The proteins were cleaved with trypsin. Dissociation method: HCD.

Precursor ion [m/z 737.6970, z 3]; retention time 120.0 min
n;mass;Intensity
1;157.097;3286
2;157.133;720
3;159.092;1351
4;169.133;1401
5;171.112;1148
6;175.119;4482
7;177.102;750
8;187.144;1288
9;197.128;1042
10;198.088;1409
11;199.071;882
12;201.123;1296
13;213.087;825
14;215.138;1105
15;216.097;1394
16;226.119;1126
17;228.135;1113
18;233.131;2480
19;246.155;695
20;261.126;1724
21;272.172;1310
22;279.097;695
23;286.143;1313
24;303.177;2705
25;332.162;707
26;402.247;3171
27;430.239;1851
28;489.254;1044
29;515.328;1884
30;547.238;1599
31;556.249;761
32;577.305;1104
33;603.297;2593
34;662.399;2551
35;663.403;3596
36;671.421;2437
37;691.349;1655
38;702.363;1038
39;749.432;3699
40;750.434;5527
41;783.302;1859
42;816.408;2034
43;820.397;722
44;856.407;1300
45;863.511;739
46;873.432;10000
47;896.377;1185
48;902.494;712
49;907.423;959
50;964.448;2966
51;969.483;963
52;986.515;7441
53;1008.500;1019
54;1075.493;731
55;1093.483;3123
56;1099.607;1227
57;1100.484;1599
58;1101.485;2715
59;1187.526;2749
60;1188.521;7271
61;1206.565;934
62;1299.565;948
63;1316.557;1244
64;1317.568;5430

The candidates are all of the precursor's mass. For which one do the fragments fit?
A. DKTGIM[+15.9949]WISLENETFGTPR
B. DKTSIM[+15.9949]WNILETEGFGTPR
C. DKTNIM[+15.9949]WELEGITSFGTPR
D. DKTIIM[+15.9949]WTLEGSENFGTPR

Candidate D, DKTIIM[+15.9949]WTLEGSENFGTPR.

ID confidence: near certain, 99%
Peak annotations: 175.119 (y1), 1093.483 (y10), 964.448 (y9), 430.239 (y4), 691.349 (y6), 159.092 (imm(W)), 272.172 (y2), 226.119 (b2-H2O), 577.305 (y5), 907.423 (y8), 1206.565 (y11), 1075.493 (y10-H2O), 820.397 (y7)